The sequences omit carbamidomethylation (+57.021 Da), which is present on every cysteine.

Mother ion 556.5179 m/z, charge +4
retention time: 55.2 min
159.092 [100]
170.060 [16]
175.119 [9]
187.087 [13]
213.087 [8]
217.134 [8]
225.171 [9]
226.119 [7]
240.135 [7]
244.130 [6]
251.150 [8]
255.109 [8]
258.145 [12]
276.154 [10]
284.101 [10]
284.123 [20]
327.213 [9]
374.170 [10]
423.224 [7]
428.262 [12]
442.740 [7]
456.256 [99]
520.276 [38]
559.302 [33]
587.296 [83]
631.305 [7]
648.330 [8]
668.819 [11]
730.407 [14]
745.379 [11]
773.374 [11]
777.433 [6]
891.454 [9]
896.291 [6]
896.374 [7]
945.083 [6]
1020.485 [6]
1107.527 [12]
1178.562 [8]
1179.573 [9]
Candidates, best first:
* RLGEMWNGTASEDKQPFEK | 99%
PTMs: none; Formula: C96H147N27O32S; Theoretical neutral mass: 2222.0426 Da; Cleavages seen: 13 of 18; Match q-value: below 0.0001; Measured neutral mass: 2222.042 Da; Residues the ladder does not order: R1-G3, G8-T9, D13-K14, E18-K19
Fragment ions:
| m/z | ion |
|---|---|
| 159.09 | imm. W |
| 226.12 | QP internal |
| 244.13 | DK internal |
| 258.15 | y2-H2O |
| 276.15 | y2 |
| 327.21 | b3 |
| 374.17 | PFE internal |
| 423.22 | y3 |
| 428.26 | a4 |
| 456.26 | b4 |
| 520.28 | y4 |
| 559.30 | a5 |
| 587.30 | b5 |
| 631.31 | y5-NH3 |
| 648.33 | y5 |
| 668.82 | y12²⁺ |
| 745.38 | a6 |
| 773.37 | b6 |
| 891.45 | y7 |
| 1020.49 | y8 |
| 1107.53 | y9 |
| 1178.56 | y10 |
| 1179.57 | y10 isotope |

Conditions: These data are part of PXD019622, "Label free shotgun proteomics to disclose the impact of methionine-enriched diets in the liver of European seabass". The sample material stems from Dicentrarchus labrax. Sample details: material: liver; time: 85 days of feeding. enzyme=trypsin. Tandem mass spectra were obtained on Q Exactive.